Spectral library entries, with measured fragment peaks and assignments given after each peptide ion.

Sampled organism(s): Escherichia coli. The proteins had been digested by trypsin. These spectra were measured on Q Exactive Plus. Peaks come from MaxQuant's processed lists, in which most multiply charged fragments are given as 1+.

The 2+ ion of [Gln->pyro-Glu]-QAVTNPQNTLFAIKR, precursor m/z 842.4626
120.081 3 immonium F
158.491 1
175.119 7 y1+
216.097 7 internal TN
226.119 3 internal PQ
254.150 3 a3+
282.145 7 b3+
297.156 1
303.213 5 y2+
340.161 3 internal NPQ
365.181 12 b4-H2O+
383.192 7 b4+
416.298 2 y3+
434.200 3
479.220 4 b5-H2O+
487.333 3 y4+
497.233 3 b5+
585.344 2 y10-H2O++
634.412 3
680.158 3
747.485 3 y6+
779.220 2
825.436 1
848.534 4 y7+
907.284 1
962.575 8 y8+
1044.532 2
1090.624 2
1093.347 5
1152.657 1
1170.657 3
1170.668 3 y10-NH3+
1187.689 100 y10+
1191.603 2
1222.393 2
1284.707 3 y11-NH3+
1301.730 14 y11+
1385.753 2 y12-NH3+
1402.774 8 y12+
1666.890 10
1683.917 83 precursor+
How sure: very high